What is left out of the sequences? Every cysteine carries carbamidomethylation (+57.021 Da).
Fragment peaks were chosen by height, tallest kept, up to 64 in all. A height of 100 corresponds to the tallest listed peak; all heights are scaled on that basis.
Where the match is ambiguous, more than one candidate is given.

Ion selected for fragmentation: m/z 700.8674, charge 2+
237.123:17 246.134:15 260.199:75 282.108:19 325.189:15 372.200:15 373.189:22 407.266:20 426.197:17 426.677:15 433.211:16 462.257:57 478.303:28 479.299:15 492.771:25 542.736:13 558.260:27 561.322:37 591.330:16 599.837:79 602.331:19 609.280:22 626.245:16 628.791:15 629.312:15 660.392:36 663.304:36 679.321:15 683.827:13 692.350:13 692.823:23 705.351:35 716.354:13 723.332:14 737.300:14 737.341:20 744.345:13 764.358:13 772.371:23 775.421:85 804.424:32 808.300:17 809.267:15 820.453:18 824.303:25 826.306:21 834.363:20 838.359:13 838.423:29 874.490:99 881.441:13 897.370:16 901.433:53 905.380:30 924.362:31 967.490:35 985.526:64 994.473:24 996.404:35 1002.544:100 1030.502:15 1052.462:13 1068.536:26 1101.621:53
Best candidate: DSPVQVDVVSDLK
Probability correct: 0.99
Molecular formula: C60H101N15O23; Backbone bonds with an ion: 9 of 12; Observed mass: 1399.720 Da; Order taken from the database: D1-S2, S10-D11, L12-K13
Fragment ions: y2 = 260.199 | b3-H2O = 282.108 | PVQ internal = 325.189 | y4 = 462.257 | y9-H2O(2+) = 492.771 | y5 = 561.322 | y11-NH3(2+) = 591.330 | y11(2+) = 599.837 | b6-NH3 = 609.280 | y6 = 660.392 | p-NH3(2+) = 692.350 | b7-H2O = 723.332 | y7 = 775.421 | y8 = 874.490 | y9-NH3 = 985.526 | y9 = 1002.544 | y10 = 1101.621
Looks chimeric with: FWTYVSEINSR, charge 2, m/z 701.34; its peaks: y6 = 705.351 | y7 = 804.424 | y8 = 967.490 | y9 = 1068.536

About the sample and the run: Proteins were proteolysed with trypsin. These spectra were measured on timsTOF Pro.